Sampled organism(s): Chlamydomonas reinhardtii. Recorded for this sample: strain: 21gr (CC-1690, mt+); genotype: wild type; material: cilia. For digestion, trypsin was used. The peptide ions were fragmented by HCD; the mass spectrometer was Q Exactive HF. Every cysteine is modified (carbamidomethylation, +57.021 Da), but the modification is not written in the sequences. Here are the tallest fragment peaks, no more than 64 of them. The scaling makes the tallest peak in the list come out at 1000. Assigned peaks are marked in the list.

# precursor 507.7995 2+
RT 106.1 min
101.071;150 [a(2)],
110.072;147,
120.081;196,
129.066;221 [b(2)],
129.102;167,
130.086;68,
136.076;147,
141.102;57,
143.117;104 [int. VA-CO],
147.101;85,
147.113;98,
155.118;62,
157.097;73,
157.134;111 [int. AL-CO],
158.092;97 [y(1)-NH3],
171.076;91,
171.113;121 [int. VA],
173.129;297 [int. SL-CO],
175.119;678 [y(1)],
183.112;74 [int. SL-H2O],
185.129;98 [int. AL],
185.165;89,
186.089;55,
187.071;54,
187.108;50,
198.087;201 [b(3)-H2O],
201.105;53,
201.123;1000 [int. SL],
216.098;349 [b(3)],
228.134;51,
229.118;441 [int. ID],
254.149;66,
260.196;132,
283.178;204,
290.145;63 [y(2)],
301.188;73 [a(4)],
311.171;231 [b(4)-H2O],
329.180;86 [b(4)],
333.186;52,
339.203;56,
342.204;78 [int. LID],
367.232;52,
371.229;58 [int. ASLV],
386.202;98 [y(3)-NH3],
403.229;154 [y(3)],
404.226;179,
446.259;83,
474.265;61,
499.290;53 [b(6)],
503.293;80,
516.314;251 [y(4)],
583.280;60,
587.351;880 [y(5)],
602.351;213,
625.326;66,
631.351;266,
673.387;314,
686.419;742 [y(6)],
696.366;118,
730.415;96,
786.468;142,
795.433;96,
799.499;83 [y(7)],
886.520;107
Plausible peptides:
1. GASLVALIDR (99%)
Modified residues: none; Formula: C44H79N13O14; Precursor mass error: -2.5 ppm; Intensity explained: 63%; Cleavages seen: 8 of 9; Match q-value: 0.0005